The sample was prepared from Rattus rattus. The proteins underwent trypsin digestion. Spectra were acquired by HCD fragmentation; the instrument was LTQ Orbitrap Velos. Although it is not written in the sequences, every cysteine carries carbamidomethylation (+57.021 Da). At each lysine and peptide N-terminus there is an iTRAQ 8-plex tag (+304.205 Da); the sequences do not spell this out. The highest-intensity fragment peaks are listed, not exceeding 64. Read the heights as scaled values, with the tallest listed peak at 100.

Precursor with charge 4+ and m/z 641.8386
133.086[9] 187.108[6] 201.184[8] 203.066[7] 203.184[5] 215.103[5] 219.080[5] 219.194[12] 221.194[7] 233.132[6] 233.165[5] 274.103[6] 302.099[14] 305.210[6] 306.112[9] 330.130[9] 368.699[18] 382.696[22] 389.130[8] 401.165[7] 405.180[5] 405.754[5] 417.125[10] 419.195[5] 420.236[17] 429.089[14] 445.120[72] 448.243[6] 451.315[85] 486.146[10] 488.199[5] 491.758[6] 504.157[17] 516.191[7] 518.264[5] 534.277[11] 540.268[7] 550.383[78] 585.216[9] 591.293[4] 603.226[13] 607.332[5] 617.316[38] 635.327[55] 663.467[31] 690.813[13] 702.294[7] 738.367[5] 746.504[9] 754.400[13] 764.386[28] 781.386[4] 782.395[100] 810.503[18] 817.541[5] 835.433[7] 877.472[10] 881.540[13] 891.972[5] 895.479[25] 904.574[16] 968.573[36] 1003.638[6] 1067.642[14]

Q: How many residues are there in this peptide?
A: The peptide is 19 residues long.

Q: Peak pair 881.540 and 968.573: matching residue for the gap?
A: Measured gap 87.033 versus residue mass 87.032: a match to serine (S).

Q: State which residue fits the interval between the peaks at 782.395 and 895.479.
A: gap=113.084; residue=leucine or isoleucine (L/I); residue mass=113.084

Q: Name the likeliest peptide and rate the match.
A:
1. DGGTFISDADDVVSAM(ox)IVK (confidence 0.99)

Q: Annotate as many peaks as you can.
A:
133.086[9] [none] 187.108[6] [VS internal] 201.184[8] [none] 203.066[7] [SD internal] 203.184[5] [none] 215.103[5] [DV internal] 219.080[5] [AM(ox) internal] 219.194[12] [none] 221.194[7] [none] 233.132[6] [none] 233.165[5] [none] 274.103[6] [SDA internal] 302.099[14] [DAD internal] 305.210[6] [whole tag] 306.112[9] [SAM(ox) internal] 330.130[9] [DDV internal] 368.699[18] [none] 382.696[22] [none] 389.130[8] [SDAD internal] 401.165[7] [ADDV internal] 405.180[5] [VSAM(ox) internal] 405.754[5] [y4^2] 417.125[10] [DADD internal] 419.195[5] [SAM(ox)I internal] 420.236[17] [b1] 429.089[14] [none] 445.120[72] [none] 448.243[6] [none] 451.315[85] [y1] 486.146[10] [none] 488.199[5] [none] 491.758[6] [none] 504.157[17] [none] 516.191[7] [none] 518.264[5] [none] 534.277[11] [b3] 540.268[7] [none] 550.383[78] [y2] 585.216[9] [none] 591.293[4] [none] 603.226[13] [none] 607.332[5] [a4] 617.316[38] [b4-18] 635.327[55] [b4] 663.467[31] [y3] 690.813[13] [none] 702.294[7] [none] 738.367[5] [none] 746.504[9] [y4-64] 754.400[13] [a5] 764.386[28] [b5-18] 781.386[4] [none] 782.395[100] [b5] 810.503[18] [y4] 817.541[5] [y5-64] 835.433[7] [y13^2] 877.472[10] [b6-18] 881.540[13] [y5] 891.972[5] [y14^2] 895.479[25] [b6] 904.574[16] [y6-64] 968.573[36] [y6] 1003.638[6] [y7-64] 1067.642[14] [y7]